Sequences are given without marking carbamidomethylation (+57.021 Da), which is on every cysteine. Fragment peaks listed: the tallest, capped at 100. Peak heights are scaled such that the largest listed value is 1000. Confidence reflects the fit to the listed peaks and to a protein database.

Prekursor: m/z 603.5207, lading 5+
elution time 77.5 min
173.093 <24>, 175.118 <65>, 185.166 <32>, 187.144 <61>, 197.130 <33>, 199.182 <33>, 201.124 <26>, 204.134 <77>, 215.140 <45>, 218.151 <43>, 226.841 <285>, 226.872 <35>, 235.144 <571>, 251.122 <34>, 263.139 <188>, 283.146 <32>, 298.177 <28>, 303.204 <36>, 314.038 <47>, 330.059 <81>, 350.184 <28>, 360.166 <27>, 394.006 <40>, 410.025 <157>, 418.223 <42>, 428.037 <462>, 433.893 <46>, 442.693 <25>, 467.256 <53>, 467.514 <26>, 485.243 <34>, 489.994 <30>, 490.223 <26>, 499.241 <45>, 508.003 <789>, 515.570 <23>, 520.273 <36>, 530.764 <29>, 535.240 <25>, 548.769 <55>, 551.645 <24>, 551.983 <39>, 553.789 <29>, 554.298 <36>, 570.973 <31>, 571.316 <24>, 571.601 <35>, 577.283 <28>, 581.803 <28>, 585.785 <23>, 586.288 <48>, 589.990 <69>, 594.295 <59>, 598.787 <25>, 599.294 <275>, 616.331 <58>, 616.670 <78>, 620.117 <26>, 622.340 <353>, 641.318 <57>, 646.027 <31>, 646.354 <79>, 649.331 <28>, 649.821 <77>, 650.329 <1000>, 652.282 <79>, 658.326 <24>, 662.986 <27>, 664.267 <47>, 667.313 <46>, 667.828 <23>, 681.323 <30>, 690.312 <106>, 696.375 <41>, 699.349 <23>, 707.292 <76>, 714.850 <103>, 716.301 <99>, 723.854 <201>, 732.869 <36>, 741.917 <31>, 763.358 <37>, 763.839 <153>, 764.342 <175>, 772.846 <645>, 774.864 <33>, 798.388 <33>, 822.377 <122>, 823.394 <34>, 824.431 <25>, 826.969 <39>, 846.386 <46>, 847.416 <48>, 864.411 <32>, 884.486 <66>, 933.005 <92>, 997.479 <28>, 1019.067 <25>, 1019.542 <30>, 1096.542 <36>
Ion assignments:
- 218.151: y(2)
- 741.917: y(13)^2
- 826.969: y(15)^2
- 551.645: y(15)^3
- 884.486: y(16)^2
- 589.990: y(16)^3
- 933.005: y(17)^2
- 622.340: y(17)^3
- 646.027: y(18)^3
- 1019.067: y(19)^2
- 535.240: b(4)
- 664.267: b(5)
- 763.358: b(6)
- 864.411: b(7)
- 201.124: y(2)-NH3
- 846.386: b(7)-H2O
- 251.122: a(2)
- 551.983: y(15)^3+i
Peptide candidates:
  MFQQEVTITAPN(+0.98)GLHTRPAAQFVKEAK (prob. 0.70)
Observed mass: 3012.567 Da

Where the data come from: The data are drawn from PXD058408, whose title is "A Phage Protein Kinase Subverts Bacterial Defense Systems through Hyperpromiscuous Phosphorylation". Sample species: Escherichia coli. The sample: material: cells. Peptides were produced with trypsin as the protease. The data were collected using HCD fragmentation.